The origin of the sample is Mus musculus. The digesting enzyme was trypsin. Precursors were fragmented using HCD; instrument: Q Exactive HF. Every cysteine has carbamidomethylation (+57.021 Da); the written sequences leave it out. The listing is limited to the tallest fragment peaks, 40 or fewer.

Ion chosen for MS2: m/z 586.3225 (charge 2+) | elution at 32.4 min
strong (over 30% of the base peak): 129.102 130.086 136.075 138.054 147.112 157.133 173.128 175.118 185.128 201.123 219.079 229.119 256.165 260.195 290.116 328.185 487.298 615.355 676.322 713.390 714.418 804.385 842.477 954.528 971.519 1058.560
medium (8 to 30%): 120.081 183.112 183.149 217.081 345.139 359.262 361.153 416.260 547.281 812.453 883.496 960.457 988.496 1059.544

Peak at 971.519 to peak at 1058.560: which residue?
For a gap of 87.041, the match is serine (S), with residue mass 87.032.

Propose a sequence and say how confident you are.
{"ISEQVQALQR": "near certain"}

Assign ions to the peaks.
173.13: a2 | 175.12: y1 | 183.11: b2-H2O | 201.12: b2 | 345.14: int(SEQ) | 416.26: y3 | 487.30: y4 | 615.36: y5 | 714.42: y6 | 842.48: y7 | 971.52: y8 | 1058.56: y9
Probably co-isolated: LAAIQESGVER [z=2] - 185.13: b2 | 256.17: b3 | 547.28: y5 | 676.32: y6 | 804.39: y7 | 988.50: y9 | 1059.54: y10